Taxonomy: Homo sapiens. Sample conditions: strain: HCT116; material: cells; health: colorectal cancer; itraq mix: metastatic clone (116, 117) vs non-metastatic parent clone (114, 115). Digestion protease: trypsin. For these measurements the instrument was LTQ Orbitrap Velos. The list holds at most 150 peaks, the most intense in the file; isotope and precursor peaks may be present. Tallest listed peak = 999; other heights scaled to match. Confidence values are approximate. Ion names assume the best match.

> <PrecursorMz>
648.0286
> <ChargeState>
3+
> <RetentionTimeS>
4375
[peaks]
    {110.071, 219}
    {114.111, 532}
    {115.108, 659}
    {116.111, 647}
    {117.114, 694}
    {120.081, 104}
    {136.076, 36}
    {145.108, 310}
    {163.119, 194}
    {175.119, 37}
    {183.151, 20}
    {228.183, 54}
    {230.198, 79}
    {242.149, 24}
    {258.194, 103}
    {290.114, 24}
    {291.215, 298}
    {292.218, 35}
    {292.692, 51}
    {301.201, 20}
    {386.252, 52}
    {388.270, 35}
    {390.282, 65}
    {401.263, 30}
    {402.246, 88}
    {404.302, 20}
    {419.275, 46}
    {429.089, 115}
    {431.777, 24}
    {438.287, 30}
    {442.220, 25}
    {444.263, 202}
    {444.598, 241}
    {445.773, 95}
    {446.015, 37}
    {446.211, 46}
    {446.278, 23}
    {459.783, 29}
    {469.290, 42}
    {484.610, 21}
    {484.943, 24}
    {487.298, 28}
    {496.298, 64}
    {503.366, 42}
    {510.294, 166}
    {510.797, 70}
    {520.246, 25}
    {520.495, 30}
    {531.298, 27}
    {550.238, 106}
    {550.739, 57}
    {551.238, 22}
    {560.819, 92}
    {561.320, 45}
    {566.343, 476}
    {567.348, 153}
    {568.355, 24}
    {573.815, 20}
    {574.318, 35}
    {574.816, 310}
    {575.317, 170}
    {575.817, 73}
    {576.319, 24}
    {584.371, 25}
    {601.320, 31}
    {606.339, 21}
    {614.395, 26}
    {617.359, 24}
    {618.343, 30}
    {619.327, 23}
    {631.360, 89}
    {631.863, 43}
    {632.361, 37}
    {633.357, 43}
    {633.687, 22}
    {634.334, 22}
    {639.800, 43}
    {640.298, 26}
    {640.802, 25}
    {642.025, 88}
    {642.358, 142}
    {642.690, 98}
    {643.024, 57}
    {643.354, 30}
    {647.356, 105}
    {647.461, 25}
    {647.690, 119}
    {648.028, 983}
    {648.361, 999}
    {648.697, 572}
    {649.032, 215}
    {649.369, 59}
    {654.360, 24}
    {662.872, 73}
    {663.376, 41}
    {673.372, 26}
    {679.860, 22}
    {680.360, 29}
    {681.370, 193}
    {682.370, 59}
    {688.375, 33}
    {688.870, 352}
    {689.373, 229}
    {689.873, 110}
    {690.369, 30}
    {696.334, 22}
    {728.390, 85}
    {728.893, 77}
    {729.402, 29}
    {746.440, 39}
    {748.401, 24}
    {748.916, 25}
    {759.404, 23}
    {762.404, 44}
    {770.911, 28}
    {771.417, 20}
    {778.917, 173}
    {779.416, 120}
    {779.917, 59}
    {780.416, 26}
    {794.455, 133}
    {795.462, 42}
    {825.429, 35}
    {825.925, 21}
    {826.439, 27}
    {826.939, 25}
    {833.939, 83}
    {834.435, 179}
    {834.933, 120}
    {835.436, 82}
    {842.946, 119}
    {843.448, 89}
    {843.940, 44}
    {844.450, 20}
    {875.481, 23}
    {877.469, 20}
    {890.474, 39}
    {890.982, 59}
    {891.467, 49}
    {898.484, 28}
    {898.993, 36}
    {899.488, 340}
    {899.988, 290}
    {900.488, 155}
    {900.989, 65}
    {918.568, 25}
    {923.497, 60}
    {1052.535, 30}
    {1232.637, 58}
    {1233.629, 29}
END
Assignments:
291.215 → y1 +K(+144.10)
419.275 → y2 +Q
566.343 → y3 +F
681.370 → y4 +D
794.455 → y5 +L
923.497 → y6 +E
1052.535 → y7 +E
662.872 → y8^2+ +K(+144.10)
728.390 → y9^2+ +M
778.917 → y10^2+ +T
842.946 → y11^2+ +Q
258.194 → b1 +(+144.10)-L
386.252 → b2 +Q
487.298 → b3 +T
618.343 → b4 +M
445.773 → b5^2+ +K(+144.10)
510.294 → b6^2+ +E
574.816 → b7^2+ +E
631.360 → b8^2+ +L
688.870 → b9^2+ +D
762.404 → b10^2+ +F
401.263 → y2-18
402.246 → y2-17
654.360 → y8-17^2+
833.939 → y11-18^2+
834.435 → y11-17^2+
469.290 → b3-18
601.320 → b4-17
679.860 → b9-18^2+
680.360 → b9-17^2+
230.198 → a1
642.025 → parent-18^3+
642.358 → parent-17^3+
648.028 → parent^3+
633.357 → QTMK(+144.10) internal
634.334 → TMK(+144.10)E internal
120.081 → Imm-F
145.108 → intact tag
114.111 → reporter
115.108 → reporter
116.111 → reporter
117.114 → reporter
292.218 → y1 isotope
446.278 → b5^2+ isotope
510.797 → b6^2+ isotope
567.348 → y3 isotope
568.355 → y3 2nd isotope
575.317 → b7^2+ isotope
575.817 → b7^2+ 2nd isotope
576.319 → b7^2+ 3rd isotope
631.863 → b8^2+ isotope
632.361 → b8^2+ 2nd isotope
642.690 → parent-17^3+ isotope
643.024 → parent-17^3+ 2nd isotope
643.354 → parent-17^3+ 3rd isotope
648.361 → parent^3+ isotope
648.697 → parent^3+ 2nd isotope
649.032 → parent^3+ 3rd isotope
663.376 → y8^2+ isotope
682.370 → y4 isotope
689.373 → b9^2+ isotope
689.873 → b9^2+ 2nd isotope
690.369 → b9^2+ 3rd isotope
728.893 → y9^2+ isotope
779.416 → y10^2+ isotope
779.917 → y10^2+ 2nd isotope
780.416 → y10^2+ 3rd isotope
795.462 → y5 isotope
834.933 → y11-17^2+ isotope
835.436 → y11-17^2+ 2nd isotope
843.448 → y11^2+ isotope
Candidate peptides:
- (+144.10)-LQTMK(+144.10)EELDFQK(+144.10), 99%
Modified residues: an iTRAQ 4-plex tag on the N-terminus, an iTRAQ 4-plex tag on K5 and an iTRAQ 4-plex tag on K12
Intensity explained: 72%
Bond coverage: 11 of 11
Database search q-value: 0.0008
From protein: Prelamin-A/C (LMNA, P02545)
Location: 197-208
Residues whose order the peaks leave open: none